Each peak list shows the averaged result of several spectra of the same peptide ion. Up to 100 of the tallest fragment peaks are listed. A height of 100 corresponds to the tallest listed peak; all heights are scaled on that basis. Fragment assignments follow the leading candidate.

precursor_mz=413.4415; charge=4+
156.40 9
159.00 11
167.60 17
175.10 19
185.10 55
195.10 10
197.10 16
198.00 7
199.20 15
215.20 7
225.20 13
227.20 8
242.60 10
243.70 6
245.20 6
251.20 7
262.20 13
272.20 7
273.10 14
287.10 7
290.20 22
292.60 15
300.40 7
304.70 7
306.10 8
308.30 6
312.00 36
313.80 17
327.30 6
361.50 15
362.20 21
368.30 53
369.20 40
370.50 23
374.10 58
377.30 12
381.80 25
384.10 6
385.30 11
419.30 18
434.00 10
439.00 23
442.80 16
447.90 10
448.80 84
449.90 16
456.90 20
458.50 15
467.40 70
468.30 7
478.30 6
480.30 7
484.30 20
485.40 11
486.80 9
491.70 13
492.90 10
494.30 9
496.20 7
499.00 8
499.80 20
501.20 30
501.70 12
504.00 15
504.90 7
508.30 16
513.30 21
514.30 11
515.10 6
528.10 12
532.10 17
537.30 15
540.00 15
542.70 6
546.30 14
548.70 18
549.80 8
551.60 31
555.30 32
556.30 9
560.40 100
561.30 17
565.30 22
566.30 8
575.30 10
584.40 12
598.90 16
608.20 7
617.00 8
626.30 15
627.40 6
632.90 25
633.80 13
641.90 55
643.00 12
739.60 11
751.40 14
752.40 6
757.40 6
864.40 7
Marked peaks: 175.10 = y1+, 185.10 = y3++, 312.00 = y9+++ or y2+, 369.20 = y3+, 370.50 = y7++, 374.10 = y10+++, 439.00 = y8++, 456.90 = b7++, 467.40 = y9++, 484.30 = y4+, 513.30 = b8++, 537.30 = y5-H2O+, 548.70 = b9++, 555.30 = y5+, 556.30 = y5+ isotope, 560.40 = y10++, 584.40 = b10++, 617.00 = y11++, 626.30 = y6+, 627.40 = y6+ isotope, 641.90 = b11++, 757.40 = b6-H2O+
Ranking:
1. C[Carbamidomethyl]EEIWGHLAADGHR, probability 0.99
Stretches of unproven order: C1-E3, G12-H13

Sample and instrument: In terms of species, the sample is from Escherichia coli. The spectra were recorded with CID fragmentation. MS2 resolution: low (0.5 m/z tolerance).